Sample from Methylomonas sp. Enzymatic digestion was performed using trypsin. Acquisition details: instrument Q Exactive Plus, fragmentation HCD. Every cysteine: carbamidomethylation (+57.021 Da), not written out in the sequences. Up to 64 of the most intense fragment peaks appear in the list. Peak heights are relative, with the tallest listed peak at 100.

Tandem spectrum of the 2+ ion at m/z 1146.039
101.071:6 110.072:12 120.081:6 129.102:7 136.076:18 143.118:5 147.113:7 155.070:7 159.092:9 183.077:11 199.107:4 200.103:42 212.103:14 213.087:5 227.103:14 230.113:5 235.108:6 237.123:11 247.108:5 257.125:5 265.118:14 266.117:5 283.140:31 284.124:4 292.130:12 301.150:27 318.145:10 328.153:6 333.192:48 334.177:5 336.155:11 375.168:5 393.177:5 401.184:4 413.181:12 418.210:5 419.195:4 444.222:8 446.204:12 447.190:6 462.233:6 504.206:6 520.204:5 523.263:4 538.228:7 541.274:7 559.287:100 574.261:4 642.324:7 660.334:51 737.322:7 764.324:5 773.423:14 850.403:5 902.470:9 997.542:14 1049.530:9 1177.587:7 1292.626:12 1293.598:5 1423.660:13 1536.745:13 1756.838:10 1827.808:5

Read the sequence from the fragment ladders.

Neutral precursor mass: 2290.063 Da, from m/z 1146.039 at charge 2+.

The y series is read from the C-terminus and starts from water plus a proton (19.018):
y1 147.113: +128.095 = K
y2 333.192: +186.079 = W
y3 462.233: +129.041 = E
y4 559.287: +97.054 = P
y5 660.334: +101.047 = T
y6 773.423: +113.089 = L/I
y7 902.470: +129.047 = E
y8 1049.530: +147.060 = F
y9 1177.587: +128.057 = Q
y10 1292.626: +115.039 = D
y11 1423.660: +131.034 = M
y12 1536.745: +113.085 = L/I
y14 1756.838: +220.093 = a gap that may be G + Y (this step gives no order)
From the final y ion to the full peptide (MH+): 534.23 = a gap, not read here

b series | from N-terminus | start H+ (1.007):
b2 200.103: +199.096 = a gap that may be A + Q (this step gives no order)
b3 301.150: +101.047 = T

The complement of y 1756.838 lies 234.09 from b 301.150: a gap that may be A + Y, or F + S (this step gives no order)

From these steps alone: (199.096 Da)T(234.09 Da)(220.093 Da)LMDQFELTPEWK. L = Leu or Ile.

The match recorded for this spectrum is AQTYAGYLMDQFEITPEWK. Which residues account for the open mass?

The gap of 199.096 is AQ, calculated 199.096.
The gap of 234.09 is YA, calculated 234.100.
The gap of 220.093 is GY, calculated 220.085.
Peptide mass: 2290.062 Da (calculated).

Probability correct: 99%
What each peak is: 147.113 y1, 333.192 y2, 462.233 y3, 559.287 y4, 660.334 y5, 773.423 y6, 902.470 y7, 1049.530 y8, 1177.587 y9, 1292.626 y10, 1423.660 y11, 1536.745 y12, 850.403 y13^2, 1756.838 y14, 200.103 b2, 301.150 b3, 129.102 y1-18, 444.222 y3-18, 541.274 y4-18, 642.324 y5-18, 183.077 b2-17, 283.140 b3-18, 284.124 b3-17, 446.204 b4-18, 447.190 b4-17, 574.261 b6-18, 737.322 b7-18, 199.107 int. TP, 212.103 int. QT-18, 227.103 int. PE, 230.113 int. QT, 235.108 int. YA, 237.123 int. TY-28, 247.108 int. TY-18, 265.118 int. TY, 292.130 int. YAG, 318.145 int. TYA-18, 328.153 int. TPE, 334.177 int. GYL, 336.155 int. TYA, 375.168 int. QTY-18, 393.177 int. QTY, 413.181 int. PEW, 520.204 int. DQFE, 101.071 imm(Q), 120.081 imm(F), 136.076 imm(Y), 159.092 imm(W)